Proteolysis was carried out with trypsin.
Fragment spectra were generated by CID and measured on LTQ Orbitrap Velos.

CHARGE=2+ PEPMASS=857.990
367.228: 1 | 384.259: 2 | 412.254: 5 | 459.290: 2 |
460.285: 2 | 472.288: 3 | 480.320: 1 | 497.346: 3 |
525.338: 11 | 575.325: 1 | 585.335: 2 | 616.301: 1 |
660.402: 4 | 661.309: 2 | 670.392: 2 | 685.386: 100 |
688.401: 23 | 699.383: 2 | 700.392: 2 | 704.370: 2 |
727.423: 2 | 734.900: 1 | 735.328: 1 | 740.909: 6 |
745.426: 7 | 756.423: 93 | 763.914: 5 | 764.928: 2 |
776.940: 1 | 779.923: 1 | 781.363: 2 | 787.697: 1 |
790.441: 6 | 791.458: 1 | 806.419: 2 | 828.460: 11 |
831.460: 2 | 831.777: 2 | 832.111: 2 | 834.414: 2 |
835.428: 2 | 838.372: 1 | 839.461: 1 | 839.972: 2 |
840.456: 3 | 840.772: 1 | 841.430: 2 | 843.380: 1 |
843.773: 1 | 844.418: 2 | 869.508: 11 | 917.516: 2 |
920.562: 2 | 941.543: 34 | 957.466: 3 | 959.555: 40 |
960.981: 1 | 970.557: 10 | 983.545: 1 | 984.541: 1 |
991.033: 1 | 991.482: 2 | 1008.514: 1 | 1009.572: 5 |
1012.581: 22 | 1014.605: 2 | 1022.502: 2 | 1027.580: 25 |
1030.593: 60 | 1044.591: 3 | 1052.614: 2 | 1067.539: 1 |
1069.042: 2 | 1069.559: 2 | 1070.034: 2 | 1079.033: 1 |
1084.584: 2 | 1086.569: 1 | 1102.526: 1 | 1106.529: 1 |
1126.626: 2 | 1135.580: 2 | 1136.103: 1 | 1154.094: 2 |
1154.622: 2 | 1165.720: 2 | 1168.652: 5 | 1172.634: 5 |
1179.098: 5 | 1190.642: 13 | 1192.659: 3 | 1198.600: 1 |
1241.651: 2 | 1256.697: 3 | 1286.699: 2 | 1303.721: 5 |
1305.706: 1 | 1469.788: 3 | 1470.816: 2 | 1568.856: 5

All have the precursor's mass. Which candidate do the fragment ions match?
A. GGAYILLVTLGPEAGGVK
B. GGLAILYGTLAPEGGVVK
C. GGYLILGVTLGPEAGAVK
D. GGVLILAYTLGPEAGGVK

B.

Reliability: almost certain
Fragment matches: 459.29 is y5, 685.39 is y7, 756.42 is y8, 869.51 is y9, 970.56 is y10, 1027.58 is y11, 1190.64 is y12, 1303.72 is y13, 412.25 is b5, 525.34 is b6, 688.40 is b7, 745.43 is b8, 959.56 is b10, 1030.59 is b11, 1256.70 is b13, 1469.79 is b16, 1568.86 is b17, 384.26 is y4-H2O, 1009.57 is y11-H2O, 1172.63 is y12-H2O, 1286.70 is y13-NH3, 700.39 is y14-NH3++, 1470.82 is y15-NH3, 670.39 is b7-H2O, 828.46 is b9-H2O, 941.54 is b10-H2O, 1012.58 is b11-H2O, 497.35 is a6, 660.40 is a7